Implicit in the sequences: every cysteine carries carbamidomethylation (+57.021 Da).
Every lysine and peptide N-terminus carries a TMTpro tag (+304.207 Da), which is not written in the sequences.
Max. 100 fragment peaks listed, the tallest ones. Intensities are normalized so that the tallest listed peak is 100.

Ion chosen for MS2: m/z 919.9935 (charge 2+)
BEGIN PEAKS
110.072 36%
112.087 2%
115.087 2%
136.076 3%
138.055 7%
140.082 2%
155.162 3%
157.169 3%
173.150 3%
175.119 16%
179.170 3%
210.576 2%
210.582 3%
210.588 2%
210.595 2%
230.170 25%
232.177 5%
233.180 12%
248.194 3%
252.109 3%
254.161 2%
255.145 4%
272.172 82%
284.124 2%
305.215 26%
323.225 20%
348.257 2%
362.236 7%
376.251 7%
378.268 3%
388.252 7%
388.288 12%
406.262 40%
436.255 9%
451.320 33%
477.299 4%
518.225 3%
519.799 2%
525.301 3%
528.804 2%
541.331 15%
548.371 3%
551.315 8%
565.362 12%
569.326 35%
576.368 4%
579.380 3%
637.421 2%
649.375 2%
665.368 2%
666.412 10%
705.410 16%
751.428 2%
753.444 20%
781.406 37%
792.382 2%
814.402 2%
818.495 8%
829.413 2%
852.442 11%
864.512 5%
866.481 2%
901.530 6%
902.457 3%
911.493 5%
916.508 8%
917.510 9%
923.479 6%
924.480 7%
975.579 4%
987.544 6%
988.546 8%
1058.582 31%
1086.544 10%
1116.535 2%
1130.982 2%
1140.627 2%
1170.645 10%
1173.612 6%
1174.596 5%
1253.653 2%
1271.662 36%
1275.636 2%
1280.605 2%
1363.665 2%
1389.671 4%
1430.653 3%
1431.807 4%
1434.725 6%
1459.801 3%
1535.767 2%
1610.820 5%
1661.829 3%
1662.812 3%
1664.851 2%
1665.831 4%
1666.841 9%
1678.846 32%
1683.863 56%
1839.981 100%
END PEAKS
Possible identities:
1. TYPDAAYSTNK: 99%
Mods: only the fixed ones | Molecular formula: C70[13C]14H129N15[15N]4O26 | Precursor error: +0.9 ppm | Backbone bonds with an ion: 10 of 10 | Observed mass: 1837.972 Da
Annotation: {"immonium Y": 136.076, "internal-PDA": 284.124, "intact tag": 305.215, "a1": 378.268, "b1": 406.262, "y1": 451.320, "internal-PDAAY": 518.225, "a2": 541.331, "b2-H2O": 551.315, "y2": 565.362, "b2": 569.326, "y3": 666.412, "y4": 753.444, "b4": 781.406, "b5": 852.442, "y5": 916.508, "y5 13C": 917.510, "b6": 923.479, "b6 13C": 924.480, "y6": 987.544, "y7": 1058.582, "b7": 1086.544, "y8": 1173.612}

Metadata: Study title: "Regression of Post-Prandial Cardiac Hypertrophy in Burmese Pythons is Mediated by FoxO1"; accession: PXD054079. Sampled organism(s): Python bivittatus. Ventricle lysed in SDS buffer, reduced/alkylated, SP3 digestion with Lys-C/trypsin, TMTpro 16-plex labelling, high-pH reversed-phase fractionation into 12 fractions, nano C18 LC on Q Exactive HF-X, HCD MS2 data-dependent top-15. Sample details: material: heart ventricle tissue; mixed: pooled feeding timepoints (TMT multiplex). Proteins were proteolysed with trypsin. Data acquired on Q Exactive HF-X. Where isotope peaks gave a fragment's charge, it was converted to its singly charged m/z.